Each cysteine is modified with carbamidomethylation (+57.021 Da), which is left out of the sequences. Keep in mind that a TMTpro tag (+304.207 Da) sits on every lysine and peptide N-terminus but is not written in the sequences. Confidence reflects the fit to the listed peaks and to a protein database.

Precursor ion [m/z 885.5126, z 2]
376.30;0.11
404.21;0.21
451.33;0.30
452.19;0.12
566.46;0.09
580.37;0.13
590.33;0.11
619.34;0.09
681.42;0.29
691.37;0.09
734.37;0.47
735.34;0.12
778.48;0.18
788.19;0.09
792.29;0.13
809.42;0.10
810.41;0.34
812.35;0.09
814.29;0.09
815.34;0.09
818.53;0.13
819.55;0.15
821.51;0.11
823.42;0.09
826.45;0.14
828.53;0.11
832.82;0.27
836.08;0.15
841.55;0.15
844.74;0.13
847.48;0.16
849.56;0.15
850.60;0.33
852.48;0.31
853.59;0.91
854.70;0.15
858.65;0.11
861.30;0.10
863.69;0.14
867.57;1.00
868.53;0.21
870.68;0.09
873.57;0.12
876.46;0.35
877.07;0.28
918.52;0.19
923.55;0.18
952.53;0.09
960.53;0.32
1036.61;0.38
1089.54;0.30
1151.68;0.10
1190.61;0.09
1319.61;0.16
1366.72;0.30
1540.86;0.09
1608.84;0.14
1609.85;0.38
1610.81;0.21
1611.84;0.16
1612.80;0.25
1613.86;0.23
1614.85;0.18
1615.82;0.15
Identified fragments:
- 376.30: a(1)
- 404.21: b(1)
- 451.33: y(1)
- 452.19: y(1) M+1
- 580.37: y(2)
- 619.34: b(3)
- 681.42: y(3)
- 734.37: b(4)
- 735.34: b(4) M+1
- 810.41: y(4)
- 847.48: b(5)
- 876.46: p-H2O++
- 923.55: y(5)
- 960.53: b(6)
- 1036.61: y(6)
- 1089.54: b(7)
- 1151.68: y(7)
- 1190.61: b(8)
- 1319.61: b(9)
- 1366.72: y(9)
Peptide candidates:
- VSQDLIETEK [99%]
Modified residues: only the fixed ones | Theoretical neutral mass: 1769.0068 Da | Mass error: +2.2 ppm | Bond coverage: 8 of 9 | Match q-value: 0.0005 | Measured neutral mass: 1769.011 Da | Order not shown by the fragments: S2-Q3

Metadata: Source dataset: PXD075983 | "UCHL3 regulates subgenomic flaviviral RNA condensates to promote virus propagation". Source organism: Homo sapiens. Sample conditions: strain: HEK293; material: streptavidin pulldown of cell lysate; extract: biotinylated proteins (BASU proximity labelling, streptavidin enrichment); mixed conditions: ZIKV sfRNA-BoxB or control RNA motif, Zika virus or mock infection. The protease here was trypsin. Peptides were fragmented with CID and the spectra were recorded on Q Exactive HF. Fragment m/z values are accurate only to about 0.5.